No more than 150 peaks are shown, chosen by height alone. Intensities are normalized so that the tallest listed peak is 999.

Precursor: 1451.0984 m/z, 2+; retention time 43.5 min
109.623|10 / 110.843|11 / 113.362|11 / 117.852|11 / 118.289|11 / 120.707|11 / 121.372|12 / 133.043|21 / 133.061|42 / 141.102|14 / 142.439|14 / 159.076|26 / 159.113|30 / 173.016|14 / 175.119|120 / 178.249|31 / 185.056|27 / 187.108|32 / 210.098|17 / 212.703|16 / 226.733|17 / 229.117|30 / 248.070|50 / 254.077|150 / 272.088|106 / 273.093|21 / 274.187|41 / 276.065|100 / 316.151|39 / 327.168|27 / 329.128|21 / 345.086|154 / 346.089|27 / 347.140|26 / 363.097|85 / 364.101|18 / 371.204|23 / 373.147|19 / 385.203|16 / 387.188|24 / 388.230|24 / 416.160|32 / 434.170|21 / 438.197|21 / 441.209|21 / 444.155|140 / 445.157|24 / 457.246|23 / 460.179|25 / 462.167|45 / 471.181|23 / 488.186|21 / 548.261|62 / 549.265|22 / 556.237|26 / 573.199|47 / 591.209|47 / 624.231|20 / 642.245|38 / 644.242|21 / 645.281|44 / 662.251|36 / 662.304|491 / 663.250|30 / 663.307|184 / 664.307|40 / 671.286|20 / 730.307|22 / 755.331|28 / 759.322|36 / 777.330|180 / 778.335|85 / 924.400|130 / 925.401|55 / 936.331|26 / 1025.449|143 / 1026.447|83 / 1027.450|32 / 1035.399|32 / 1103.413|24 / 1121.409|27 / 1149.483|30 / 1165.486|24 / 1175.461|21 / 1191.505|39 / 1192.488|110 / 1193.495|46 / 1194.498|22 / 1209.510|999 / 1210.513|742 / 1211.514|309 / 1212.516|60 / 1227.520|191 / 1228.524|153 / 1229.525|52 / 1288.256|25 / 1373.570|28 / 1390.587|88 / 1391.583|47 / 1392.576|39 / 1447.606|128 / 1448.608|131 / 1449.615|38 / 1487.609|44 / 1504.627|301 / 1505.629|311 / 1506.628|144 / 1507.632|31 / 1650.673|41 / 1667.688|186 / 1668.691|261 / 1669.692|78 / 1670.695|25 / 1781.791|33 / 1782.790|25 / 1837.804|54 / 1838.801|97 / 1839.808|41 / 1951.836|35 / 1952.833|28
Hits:
  DC(+57.02)SVEASGGSNGLYGGYW(+15.99)TFDNC(+57.02)NVR, probability 90%
Mods: carbamidomethylation on C2, oxidation on W18 and carbamidomethylation on C23; Elemental formula: C121H173N35O45S2; Calculated mass: 2900.1766 Da; Precursor error: +1.9 ppm; Matched intensity: 85%; Cleavages seen: 21 of 25; Precursor neutral mass: 2900.182 Da
Annotated peaks: imm(C(cam)) (133.043), int AS (159.076), int SV-CO (159.113), y1 (175.119), int SV (187.108), int VE (229.117), a2 (248.070), y2 (274.187), b2 (276.065), int SVE (316.151), int C(+57.02)SV-H2O (329.128), b3-H2O (345.086), b3-H2O isotope (346.089), int C(+57.02)SV (347.140), b3 (363.097), b3 isotope (364.101), y3-NH3 (371.204), int SVEA (387.188), y3 (388.230), a4 (434.170), b4-H2O (444.155), b4-H2O isotope (445.157), b4 (462.167), y4 (548.261), y4 isotope (549.265), b5-H2O (573.199), b5 (591.209), b6-H2O (644.242), y5-NH3 (645.281), b6 (662.251), y5 (662.304), b6 isotope (663.250), y5 isotope (663.307), y5 2nd isotope (664.307), y6-H2O (759.322), y6 (777.330), y6 isotope (778.335), y7 (924.400), y7 isotope (925.401), y8 (1025.449), y8 isotope (1026.447), y8 2nd isotope (1027.450), b12-H2O (1103.413), b12 (1121.409), y9-H2O (1209.510), y9-H2O isotope (1210.513), y9-H2O 2nd isotope (1211.514), y9-H2O 3rd isotope (1212.516), y9 (1227.520), y9 isotope (1228.524), y9 2nd isotope (1229.525), y10-NH3 (1373.570), y10 (1390.587), y10 isotope (1391.583), y10 2nd isotope (1392.576), y11 (1447.606), y11 isotope (1448.608), y11 2nd isotope (1449.615), y12-NH3 (1487.609), y12 (1504.627), y12 isotope (1505.629), y12 2nd isotope (1506.628), y12 3rd isotope (1507.632), y13-NH3 (1650.673), y13 (1667.688), y13 isotope (1668.691), y13 2nd isotope (1669.692), y13 3rd isotope (1670.695), y15 (1837.804), y15 isotope (1838.801), y15 2nd isotope (1839.808), y16 (1951.836), y16 isotope (1952.833)

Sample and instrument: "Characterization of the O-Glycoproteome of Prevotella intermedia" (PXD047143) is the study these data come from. The sample material stems from Prevotella intermedia ATCC 25611 = DSM 20706. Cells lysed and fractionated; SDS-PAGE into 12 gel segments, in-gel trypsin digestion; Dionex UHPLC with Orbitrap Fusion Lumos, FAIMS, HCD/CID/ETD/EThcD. Sample conditions: strain: ATCC 25611. The protein sample was treated with trypsin for digestion. Instrument used: Orbitrap Fusion Lumos.